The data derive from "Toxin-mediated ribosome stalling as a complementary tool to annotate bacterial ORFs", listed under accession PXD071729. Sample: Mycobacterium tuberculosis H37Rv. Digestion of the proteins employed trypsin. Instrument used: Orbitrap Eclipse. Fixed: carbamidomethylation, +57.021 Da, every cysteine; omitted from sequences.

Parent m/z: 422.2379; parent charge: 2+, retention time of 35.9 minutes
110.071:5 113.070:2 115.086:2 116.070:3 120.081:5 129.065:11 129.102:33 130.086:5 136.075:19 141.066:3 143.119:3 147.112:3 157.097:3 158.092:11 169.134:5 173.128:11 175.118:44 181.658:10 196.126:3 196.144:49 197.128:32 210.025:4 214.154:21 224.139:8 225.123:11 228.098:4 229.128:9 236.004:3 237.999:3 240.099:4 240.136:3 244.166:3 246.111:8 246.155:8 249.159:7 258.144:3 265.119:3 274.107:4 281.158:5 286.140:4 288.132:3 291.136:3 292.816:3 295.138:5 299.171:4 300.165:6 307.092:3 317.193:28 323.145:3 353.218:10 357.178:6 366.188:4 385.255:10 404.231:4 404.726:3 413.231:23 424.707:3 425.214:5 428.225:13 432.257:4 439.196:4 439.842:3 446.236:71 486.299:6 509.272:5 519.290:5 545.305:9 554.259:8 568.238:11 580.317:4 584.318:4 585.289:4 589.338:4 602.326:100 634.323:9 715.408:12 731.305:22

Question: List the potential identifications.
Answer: QLGVEAAR
Certainty: secure

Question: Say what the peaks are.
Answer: y6 602.326; y4 446.236; y1 175.118; internal GV-28 129.102; y3 317.193; precursor-18^2 413.231; a2 214.154; y4-18 428.225; y7 715.408; b2-17 225.123; y1-17 158.092; y2-17 229.128; y5 545.305; b2-18 224.139; y2 246.155; y3-17 300.165; internal GVEA 357.178; b3-18 281.158; b5-18 509.272; b3 299.171; y6-18 584.318; internal GVE 286.140; internal GV 157.097

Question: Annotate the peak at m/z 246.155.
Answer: The signal at m/z 246.155 corresponds to y2, namely the last 2 residues (AR), charge 1+.